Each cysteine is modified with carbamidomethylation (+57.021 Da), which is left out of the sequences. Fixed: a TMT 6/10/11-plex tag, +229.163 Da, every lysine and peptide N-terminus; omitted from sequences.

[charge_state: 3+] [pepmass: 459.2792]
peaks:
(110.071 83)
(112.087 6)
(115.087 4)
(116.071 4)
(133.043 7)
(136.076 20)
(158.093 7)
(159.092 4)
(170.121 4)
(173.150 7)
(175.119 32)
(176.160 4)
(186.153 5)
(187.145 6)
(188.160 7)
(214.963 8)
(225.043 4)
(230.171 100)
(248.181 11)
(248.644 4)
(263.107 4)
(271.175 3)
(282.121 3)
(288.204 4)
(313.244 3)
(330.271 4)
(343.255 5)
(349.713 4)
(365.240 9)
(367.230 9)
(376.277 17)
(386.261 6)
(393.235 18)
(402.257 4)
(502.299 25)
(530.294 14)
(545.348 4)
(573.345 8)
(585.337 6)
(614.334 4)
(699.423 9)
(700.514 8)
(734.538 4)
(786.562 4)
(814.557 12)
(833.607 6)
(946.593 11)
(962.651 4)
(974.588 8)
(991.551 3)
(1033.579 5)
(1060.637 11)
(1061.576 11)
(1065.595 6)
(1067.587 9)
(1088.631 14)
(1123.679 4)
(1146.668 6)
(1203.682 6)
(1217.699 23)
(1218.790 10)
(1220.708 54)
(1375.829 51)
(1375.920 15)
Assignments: 175.119 -> y1 +R, 288.204 -> y2 +L, 1033.579 -> y6, 343.255 -> b1 +L, 700.514 -> b2 +K, 814.557 -> b3 +N, 974.588 -> b4 +C, 1088.631 -> b5 +N, 158.093 -> y1-NH3, 271.175 -> y2-NH3, 786.562 -> a3, 946.593 -> a4, 1060.637 -> a5, 1375.829 -> p, 112.087 -> immonium R-NH3, 133.043 -> immonium C(cam), 230.171 -> tag ion
First choice: LKNCNLR - probable, 90%
Precursor error: -1.0 ppm; Share of listed intensity explained: 37%; Backbone bonds with an ion: 6 of 6; From protein: BTB/POZ domain-containing protein KCTD9 (KCTD9, Q7L273); Residues the ladder does not order: none

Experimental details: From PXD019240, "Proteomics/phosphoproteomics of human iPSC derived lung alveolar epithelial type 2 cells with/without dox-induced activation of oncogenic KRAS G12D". Origin (species): Homo sapiens. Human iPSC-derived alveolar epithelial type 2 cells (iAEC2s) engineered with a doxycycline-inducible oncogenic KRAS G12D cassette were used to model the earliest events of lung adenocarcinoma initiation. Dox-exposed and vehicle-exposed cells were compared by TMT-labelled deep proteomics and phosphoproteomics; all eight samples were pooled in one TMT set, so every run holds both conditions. Experimental condition: strain: iPSC line with NKX2-1 GFP and SFTPC tdTomato reporters; material: iPSC-derived alveolar epithelial type 2 cells; genotype: doxycycline-inducible KRAS G12D in AAVS1; extract: whole proteome; tmt mix: doxycycline vs vehicle. Protease used: trypsin. The peptides were measured on Q Exactive HF-X. Where isotope peaks gave a fragment's charge, it was converted to its singly charged m/z.